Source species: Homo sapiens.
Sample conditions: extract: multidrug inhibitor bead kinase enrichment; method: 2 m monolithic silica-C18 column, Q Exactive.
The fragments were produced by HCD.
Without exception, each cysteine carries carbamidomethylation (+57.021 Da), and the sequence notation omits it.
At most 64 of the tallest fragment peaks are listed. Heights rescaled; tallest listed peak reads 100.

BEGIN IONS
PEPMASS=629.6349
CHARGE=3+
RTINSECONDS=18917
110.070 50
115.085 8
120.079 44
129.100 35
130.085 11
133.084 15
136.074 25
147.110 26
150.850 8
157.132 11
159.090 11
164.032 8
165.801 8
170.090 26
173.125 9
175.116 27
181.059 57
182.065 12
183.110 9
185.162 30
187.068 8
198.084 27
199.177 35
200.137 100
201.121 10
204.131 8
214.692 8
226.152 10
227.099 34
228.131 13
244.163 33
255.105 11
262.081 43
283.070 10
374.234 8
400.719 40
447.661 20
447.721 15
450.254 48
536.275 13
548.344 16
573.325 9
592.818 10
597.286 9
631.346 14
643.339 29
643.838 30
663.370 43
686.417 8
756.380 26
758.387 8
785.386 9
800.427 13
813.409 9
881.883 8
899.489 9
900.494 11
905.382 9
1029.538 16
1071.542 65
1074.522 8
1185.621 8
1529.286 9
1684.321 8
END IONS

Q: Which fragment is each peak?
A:
m/z 175.116: y1 +R
m/z 548.344: y4 +FLL
m/z 663.370: y5 +D
m/z 800.427: y6 +H
m/z 400.719: y6++
m/z 899.489: y7 +V
m/z 450.254: y7++
m/z 1071.542: y9 +GD
m/z 536.275: y9++
m/z 592.818: y10++ +L
m/z 643.339: y11++ +T
m/z 756.380: y13++ +PE
m/z 813.409: y15++ +GG
m/z 262.081: b2 +NM(ox)
m/z 198.084: b2-CH4SO
m/z 255.105: b3-CH4SO
m/z 110.070: imm. H
m/z 120.079: imm. F
m/z 643.838: y11++ isotope

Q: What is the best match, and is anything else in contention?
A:
- NM(ox)GGPETLGDVHDFLLR (confidence 99%)

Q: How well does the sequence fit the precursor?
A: We calculate m/z 629.6404, so the error is -8.7 ppm.

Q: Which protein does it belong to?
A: Ferrochelatase, mitochondrial (FECH, P22830), residues 75 to 91.

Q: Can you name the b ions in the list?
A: b2.